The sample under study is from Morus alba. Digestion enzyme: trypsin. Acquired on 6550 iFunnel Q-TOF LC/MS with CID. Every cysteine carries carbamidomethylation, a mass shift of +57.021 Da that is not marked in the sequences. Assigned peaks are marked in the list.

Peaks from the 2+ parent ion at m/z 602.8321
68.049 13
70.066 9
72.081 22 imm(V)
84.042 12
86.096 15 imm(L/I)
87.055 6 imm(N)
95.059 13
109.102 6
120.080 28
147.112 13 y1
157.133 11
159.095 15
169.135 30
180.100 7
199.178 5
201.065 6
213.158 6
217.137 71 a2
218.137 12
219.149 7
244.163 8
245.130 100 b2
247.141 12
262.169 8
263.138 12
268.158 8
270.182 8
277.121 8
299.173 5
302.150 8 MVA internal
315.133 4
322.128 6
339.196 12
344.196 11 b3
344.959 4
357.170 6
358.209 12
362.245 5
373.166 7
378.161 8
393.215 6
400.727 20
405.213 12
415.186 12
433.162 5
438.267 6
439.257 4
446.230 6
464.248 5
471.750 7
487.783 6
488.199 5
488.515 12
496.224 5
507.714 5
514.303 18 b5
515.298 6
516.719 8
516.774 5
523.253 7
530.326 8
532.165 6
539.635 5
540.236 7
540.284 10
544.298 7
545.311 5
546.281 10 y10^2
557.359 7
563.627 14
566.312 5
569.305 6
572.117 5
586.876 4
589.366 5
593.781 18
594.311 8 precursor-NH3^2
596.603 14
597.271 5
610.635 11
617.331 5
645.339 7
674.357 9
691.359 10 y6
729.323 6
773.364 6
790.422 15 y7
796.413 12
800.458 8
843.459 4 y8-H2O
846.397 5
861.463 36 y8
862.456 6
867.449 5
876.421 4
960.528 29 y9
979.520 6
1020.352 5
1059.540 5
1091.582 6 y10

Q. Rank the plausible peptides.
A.
* IMVAVNESTIK (confidence 0.99)

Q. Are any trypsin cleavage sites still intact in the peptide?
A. Count: 0.